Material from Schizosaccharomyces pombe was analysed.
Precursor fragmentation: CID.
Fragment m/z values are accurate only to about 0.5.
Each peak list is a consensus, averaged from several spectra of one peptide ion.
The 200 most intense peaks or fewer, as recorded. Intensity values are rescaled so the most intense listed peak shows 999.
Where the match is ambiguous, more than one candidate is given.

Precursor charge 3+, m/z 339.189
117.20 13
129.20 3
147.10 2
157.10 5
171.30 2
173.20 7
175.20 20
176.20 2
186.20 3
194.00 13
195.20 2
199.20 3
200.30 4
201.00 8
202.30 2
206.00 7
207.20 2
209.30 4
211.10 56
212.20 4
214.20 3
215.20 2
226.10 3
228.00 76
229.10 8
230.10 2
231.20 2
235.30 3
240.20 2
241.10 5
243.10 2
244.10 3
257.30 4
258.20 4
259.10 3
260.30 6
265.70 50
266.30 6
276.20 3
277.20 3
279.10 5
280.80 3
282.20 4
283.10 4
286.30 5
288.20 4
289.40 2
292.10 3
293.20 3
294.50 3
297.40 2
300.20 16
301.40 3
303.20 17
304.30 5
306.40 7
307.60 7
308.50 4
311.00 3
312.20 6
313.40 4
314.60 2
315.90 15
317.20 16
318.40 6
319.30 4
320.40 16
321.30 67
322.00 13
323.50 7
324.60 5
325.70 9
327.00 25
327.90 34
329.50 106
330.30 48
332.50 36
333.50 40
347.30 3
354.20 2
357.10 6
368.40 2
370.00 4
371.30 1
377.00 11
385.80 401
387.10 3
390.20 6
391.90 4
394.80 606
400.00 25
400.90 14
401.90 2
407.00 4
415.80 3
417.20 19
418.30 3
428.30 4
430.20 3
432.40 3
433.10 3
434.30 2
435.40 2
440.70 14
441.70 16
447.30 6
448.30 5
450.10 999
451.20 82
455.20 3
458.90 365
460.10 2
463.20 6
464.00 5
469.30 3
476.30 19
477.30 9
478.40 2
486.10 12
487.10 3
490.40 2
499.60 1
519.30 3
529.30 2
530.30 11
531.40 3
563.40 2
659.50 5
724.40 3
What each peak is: 175.20 (y1) | 265.70 (y4^2) | 394.80 (y6^2) | 458.90 (y7^2) | 228.00 (b2) | 321.30 (y5-H2O^2) | 385.80 (y6-H2O^2) | 211.10 (b2-NH3) | 333.50 (precursor-H2O^3)
Candidates: {"VQEEINKR": 0.99}
Modifications: none | Elemental formula: C42H74N14O15 | Cleavages seen: 4 of 7 | Source protein: Eukaryotic translation initiation factor 3 subunit A (tif32, O74760) | Species: Schizosaccharomyces pombe | Residues whose order the peaks leave open: I5-K7